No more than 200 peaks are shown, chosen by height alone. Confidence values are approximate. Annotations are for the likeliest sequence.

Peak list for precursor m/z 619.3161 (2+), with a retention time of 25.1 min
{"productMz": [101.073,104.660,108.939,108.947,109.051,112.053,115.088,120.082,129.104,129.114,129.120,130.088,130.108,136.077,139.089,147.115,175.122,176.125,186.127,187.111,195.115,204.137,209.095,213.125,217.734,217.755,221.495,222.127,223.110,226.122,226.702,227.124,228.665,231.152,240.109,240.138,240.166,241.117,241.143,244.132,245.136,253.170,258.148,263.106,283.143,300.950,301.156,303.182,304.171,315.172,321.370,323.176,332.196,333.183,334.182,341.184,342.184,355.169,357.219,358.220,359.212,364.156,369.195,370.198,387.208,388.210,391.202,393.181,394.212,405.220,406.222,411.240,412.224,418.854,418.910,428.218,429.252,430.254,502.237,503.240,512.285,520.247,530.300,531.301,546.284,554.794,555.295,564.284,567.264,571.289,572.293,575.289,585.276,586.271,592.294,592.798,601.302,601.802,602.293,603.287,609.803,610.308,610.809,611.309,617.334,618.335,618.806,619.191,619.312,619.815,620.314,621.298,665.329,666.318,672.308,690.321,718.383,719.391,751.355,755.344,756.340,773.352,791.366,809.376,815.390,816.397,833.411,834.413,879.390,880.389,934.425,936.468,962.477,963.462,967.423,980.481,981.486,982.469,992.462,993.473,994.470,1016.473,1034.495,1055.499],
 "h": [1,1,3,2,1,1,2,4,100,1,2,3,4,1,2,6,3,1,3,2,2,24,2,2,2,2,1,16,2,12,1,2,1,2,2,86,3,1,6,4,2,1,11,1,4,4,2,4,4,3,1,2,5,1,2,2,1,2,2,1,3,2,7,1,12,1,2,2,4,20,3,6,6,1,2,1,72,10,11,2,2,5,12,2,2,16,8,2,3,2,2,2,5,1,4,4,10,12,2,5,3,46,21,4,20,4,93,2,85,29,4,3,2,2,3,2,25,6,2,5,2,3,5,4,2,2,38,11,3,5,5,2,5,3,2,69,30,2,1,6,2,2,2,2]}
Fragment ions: y1 +K at 147.115 | y2 +G at 204.137 | y3 +Q at 332.196 | y4 +P at 429.252 | y5 +T at 530.300 | y6 +S at 617.334 | y7 +T at 718.383 | y8 +D at 833.411 | y9 +F at 980.481 | y10^2 +K at 554.794 | b2 +EK at 258.148 | b3 +F at 405.220 | b4 +D at 520.247 | b5 +T at 621.298 | b7 +ST at 809.376 | b9 +PQ at 1034.495 | y1-H2O at 129.104 | y1-NH3 at 130.088 | y2-H2O at 186.127 | y2-NH3 at 187.111 | y3-NH3 at 315.172 | y4-H2O at 411.240 | y4-NH3 at 412.224 | y5-H2O at 512.285 | y9-H2O at 962.477 | y9-NH3 at 963.462 | y10-NH3^2 at 546.284 | b2-H2O at 240.138 | b3-H2O at 387.208 | b4-H2O at 502.237 | b5-H2O at 603.287 | b6-H2O at 690.321 | b7-H2O at 791.366 | b9-H2O at 1016.473 | p-H2O^2 at 610.308 | p^2 at 619.312 | internal PQ at 226.122 | internal FD at 263.106 | internal PQG at 283.143 | internal FDT at 364.156 | internal KFD at 391.202 | Q immonium at 101.073 | F immonium at 120.082 | internal PQ 13C at 227.124 | b2-H2O 13C at 241.143 | b3-H2O 13C at 388.210 | b3 13C at 406.222 | y4 13C at 430.254 | b4-H2O 13C at 503.240 | y5 13C at 531.301 | y10^2 13C at 555.295 | p-H2O^2 13C at 610.809 | p-H2O^2 13C2 at 611.309 | y6 13C at 618.335 | p^2 13C at 619.815 | p^2 13C2 at 620.314 | y7 13C at 719.391 | y8 13C at 834.413 | y9 13C at 981.486
Potential peptides:
- EKFDTSTPQGK [99%]
PTMs: none
Explained intensity: 74%
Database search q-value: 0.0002
Protein match: Resolvase (CKN69_13180, A0A2R8A2P8)
Location: 94-104
Order not shown by the fragments: none

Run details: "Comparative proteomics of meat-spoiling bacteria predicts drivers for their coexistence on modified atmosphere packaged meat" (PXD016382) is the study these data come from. Sample conditions: material: bacterial cells; medium: meat simulation medium; time: exponential growth phase. Proteolytic enzyme: trypsin. Spectra were acquired by HCD fragmentation; the instrument was Q Exactive HF-X.